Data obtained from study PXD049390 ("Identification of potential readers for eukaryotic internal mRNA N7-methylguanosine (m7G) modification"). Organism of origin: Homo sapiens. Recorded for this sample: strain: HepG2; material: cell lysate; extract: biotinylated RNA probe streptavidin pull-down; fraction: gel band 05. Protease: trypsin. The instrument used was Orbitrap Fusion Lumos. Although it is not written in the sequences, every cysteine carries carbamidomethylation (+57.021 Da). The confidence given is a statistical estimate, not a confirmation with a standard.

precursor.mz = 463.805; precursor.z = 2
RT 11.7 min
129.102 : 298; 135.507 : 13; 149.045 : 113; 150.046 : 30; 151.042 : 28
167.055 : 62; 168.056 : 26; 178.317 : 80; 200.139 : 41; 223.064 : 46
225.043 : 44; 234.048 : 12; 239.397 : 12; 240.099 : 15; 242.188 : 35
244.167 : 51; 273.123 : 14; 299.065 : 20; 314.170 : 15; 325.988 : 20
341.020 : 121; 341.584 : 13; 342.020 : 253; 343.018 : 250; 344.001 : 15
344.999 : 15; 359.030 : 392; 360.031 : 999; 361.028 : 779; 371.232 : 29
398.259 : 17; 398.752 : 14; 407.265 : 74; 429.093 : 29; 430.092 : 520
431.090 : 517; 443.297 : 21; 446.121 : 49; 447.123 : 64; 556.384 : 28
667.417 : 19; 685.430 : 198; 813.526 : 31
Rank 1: IKEIAKPK, 90%
Chemical formula: C43H79N11O11
Bonds covered: 5 of 7
Protein match: Prolyl 4-hydroxylase subunit alpha-2 (P4HA2, O15460)
Position in protein: 353-360
Species: Homo sapiens
Observed mass: 925.595 Da
Assignments:
129.102 y1-H2O
242.188 b2
244.167 y2
371.232 b3
398.259 y7-H2O²⁺
398.752 y7-NH3²⁺
407.265 y7²⁺
443.297 y4
556.384 y5
667.417 y6-H2O
685.430 y6
813.526 y7